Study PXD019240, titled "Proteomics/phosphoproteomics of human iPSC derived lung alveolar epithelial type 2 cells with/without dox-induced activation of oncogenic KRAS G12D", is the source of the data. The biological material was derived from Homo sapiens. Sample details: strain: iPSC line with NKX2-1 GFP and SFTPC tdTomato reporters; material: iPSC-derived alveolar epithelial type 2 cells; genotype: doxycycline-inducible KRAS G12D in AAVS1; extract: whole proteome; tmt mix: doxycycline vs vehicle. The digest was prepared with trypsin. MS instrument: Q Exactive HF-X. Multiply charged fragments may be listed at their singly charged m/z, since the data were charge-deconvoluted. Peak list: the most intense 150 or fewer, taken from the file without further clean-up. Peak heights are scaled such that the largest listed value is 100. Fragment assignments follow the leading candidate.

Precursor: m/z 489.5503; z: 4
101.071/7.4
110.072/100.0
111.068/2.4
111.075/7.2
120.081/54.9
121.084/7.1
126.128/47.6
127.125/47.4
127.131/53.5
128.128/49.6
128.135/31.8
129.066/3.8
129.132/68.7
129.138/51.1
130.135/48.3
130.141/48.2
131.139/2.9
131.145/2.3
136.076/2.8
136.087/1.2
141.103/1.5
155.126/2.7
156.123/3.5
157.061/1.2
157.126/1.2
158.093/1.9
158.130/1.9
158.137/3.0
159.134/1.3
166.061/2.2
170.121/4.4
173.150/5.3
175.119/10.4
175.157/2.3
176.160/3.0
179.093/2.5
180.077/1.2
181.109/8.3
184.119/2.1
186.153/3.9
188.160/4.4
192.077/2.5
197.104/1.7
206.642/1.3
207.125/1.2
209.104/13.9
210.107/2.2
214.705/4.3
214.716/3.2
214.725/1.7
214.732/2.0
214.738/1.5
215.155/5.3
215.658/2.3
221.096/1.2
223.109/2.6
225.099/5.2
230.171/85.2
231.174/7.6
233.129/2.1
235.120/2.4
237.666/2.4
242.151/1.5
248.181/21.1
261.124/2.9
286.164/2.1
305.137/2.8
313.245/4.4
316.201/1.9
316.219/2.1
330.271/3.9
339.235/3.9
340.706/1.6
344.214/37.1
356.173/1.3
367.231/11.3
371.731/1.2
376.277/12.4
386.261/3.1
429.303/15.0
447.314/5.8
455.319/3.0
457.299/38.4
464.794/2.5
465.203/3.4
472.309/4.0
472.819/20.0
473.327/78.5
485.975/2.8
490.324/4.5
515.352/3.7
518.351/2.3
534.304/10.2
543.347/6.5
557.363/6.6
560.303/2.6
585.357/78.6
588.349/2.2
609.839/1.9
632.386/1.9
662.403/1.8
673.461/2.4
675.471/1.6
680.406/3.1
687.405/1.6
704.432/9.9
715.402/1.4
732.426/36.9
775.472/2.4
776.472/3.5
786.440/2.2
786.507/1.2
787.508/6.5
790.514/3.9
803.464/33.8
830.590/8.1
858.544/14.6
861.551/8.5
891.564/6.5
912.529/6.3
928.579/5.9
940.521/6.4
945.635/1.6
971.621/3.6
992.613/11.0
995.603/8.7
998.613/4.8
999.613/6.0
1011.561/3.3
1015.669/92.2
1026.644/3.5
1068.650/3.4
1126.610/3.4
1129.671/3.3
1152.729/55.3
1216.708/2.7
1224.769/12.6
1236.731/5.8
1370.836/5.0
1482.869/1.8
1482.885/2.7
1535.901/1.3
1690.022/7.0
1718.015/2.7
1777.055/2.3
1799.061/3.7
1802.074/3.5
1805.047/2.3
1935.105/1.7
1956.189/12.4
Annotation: 110.072 = imm(H), 1015.669 = y5, 230.171 = tag ion, 585.357 = b3, 473.327 = y2, 129.132 = reporter, 1152.729 = y6, 120.081 = imm(F), 127.131 = reporter, 129.138 = reporter, 128.128 = reporter, 130.135 = reporter, 130.141 = reporter, 126.128 = reporter, 127.125 = reporter, 457.299 = b2, 344.214 = b1, 732.426 = b4, 803.464 = b5, 128.135 = reporter, 472.819 = y4²⁺, 429.303 = a2, 209.104 = internal-AH, 376.277 = y1, 704.432 = a4, 181.109 = internal-AH-CO, 830.590 = y3, 231.174 = tag ion M+1, 101.071 = imm(Q), 111.075 = imm(H) M+1, 121.084 = imm(F) M+1, 557.363 = a3, 543.347 = internal-ANK[+229.1629], 940.521 = b6, 912.529 = a6, 1370.836 = y8, 472.309 = internal-NK[+229.1629], 1011.561 = b7, 680.406 = internal-HANK[+229.1629], 455.319 = y2-H2O, 131.139 = reporter, 775.472 = a5, 131.145 = reporter, 210.107 = internal-AH M+1, 786.440 = b5-NH3, 316.219 = a1, 1482.869 = b9, 242.151 = internal-IQ, 715.402 = b4-NH3, 356.173 = internal-FAH
Putative peptide: [+229.1629]-NIQFAHANK[+229.1629]PK[+229.1629] (prob. 99%)
Chemical formula: C81[13C]12H150N21[15N]3O21
Calculated monoisotopic mass: 1954.1721 Da
Mass error: -0.0 ppm
Bonds covered: 10 of 10
Protein: Elongin-A (ELOA, Q14241)
Residues the ladder does not order: none